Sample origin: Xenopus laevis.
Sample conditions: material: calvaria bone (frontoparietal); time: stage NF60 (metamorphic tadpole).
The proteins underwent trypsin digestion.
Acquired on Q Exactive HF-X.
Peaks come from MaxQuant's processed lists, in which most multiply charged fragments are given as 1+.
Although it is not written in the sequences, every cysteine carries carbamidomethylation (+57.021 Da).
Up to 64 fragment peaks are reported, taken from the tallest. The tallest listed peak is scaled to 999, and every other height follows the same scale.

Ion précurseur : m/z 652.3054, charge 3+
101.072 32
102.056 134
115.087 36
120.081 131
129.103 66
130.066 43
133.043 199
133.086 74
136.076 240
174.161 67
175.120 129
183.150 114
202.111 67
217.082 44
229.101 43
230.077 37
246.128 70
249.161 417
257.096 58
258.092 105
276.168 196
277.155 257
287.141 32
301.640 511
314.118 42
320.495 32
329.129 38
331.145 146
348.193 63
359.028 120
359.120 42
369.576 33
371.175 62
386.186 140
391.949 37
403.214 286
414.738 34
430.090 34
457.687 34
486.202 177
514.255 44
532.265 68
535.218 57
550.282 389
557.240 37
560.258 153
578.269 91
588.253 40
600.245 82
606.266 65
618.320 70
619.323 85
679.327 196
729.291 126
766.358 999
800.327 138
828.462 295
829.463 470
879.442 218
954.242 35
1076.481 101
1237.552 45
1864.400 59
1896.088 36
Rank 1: YIAPCLDNELSEFPMR - confident
Mods: only the fixed ones
Chemical formula: C86H131N21O27S2
Precursor error: -1.1 ppm
Share of listed intensity explained: 59%
Cleavages seen: 9 of 15
Protein match: SPARC (sparc.S, Q7ZXF8)
Order not shown by the fragments: Y1-I2, P4-L6, D7-E9, P14-M15
Peak labels: [(175.120, "y1"), (403.214, "y3"), (202.111, "y3^2+"), (550.282, "y4"), (679.327, "y5"), (766.358, "y6"), (879.442, "y7"), (1237.552, "y10"), (560.258, "y14^3+"), (277.155, "b2"), (348.193, "b3"), (1076.481, "b9"), (386.186, "y3-NH3"), (249.161, "a2"), (217.082, "internal SE"), (229.101, "internal PM"), (230.077, "internal DN"), (258.092, "internal PC"), (329.129, "internal APC"), (359.120, "internal DNE"), (371.175, "internal PCL"), (486.202, "internal PCLD"), (600.245, "internal PCLDN"), (729.291, "internal PCLDNE"), (102.056, "imm E"), (120.081, "imm F"), (133.043, "imm C(cam)"), (136.076, "imm Y")]